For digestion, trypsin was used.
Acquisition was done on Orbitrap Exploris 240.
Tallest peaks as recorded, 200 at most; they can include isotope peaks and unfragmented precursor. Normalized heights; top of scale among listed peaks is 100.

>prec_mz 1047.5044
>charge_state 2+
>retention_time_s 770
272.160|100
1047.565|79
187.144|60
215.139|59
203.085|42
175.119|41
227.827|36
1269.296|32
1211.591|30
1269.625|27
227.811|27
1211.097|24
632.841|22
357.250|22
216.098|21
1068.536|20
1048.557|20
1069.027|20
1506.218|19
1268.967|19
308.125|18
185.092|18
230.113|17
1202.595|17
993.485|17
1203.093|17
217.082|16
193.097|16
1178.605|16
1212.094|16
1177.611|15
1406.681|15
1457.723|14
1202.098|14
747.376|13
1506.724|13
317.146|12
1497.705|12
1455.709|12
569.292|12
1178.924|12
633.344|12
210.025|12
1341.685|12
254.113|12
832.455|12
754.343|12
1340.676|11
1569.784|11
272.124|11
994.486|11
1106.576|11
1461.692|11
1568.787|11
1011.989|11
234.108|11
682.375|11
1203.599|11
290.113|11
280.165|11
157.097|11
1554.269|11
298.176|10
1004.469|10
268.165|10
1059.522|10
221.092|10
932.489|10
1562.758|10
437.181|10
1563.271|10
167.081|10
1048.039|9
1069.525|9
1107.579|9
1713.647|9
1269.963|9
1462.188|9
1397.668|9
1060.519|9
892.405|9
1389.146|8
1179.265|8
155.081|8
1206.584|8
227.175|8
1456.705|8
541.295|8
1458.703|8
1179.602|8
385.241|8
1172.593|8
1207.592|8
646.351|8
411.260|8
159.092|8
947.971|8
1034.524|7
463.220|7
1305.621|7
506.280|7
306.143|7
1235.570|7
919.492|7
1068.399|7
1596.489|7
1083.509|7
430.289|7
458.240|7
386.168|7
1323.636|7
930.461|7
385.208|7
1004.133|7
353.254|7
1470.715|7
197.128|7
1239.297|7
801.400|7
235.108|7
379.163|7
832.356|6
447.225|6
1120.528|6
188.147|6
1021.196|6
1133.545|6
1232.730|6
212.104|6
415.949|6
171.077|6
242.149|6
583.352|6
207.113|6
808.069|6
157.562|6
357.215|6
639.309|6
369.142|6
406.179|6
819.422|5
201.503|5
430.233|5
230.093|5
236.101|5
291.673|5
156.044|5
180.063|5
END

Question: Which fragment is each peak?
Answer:
a(2)+: 193.097
b(2)-H2O+: 203.085
y(2)-H2O+: 216.098
y(2)-NH3+: 217.082
b(2)+: 221.092
y(2)+: 234.108
b(3)-H2O+: 290.113
internal-SFA: 306.143
b(3)+: 308.125
y(3)-H2O+: 317.146
internal-IDK: 357.215
b(4)-H2O+: 437.181
internal-FALD: 447.225
internal-ALDY: 463.220
b(6)+: 639.309
b(7)+: 754.343
y(9)+: 993.485
y(9)+ isotope: 994.486
b(10)-H2O+: 1083.509
y(10)+: 1106.576
y(10)+ isotope: 1107.579
y(11)+: 1177.611
y(11)+ isotope: 1178.605
y(11)+ 2nd isotope: 1179.602
y(12)-NH3+: 1323.636
y(12)+: 1340.676
y(12)+ isotope: 1341.685
y(13)+: 1455.709
y(13)+ isotope: 1456.705
b(13)+: 1457.723
y(14)+: 1568.787
y(14)+ isotope: 1569.784

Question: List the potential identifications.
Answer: GYSFALDYAIDKIQSSTQS
ID confidence: firm

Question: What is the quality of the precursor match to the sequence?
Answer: Taking 1047.5049 as the calculated m/z, the error equals -0.5 ppm.

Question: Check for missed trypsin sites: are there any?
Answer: The chain stayed uncut after K12, which makes 1.

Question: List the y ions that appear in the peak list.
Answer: y2, y9, y10, y11, y12, y13 and y14.

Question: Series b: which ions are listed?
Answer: b2, b3, b6, b7 and b13.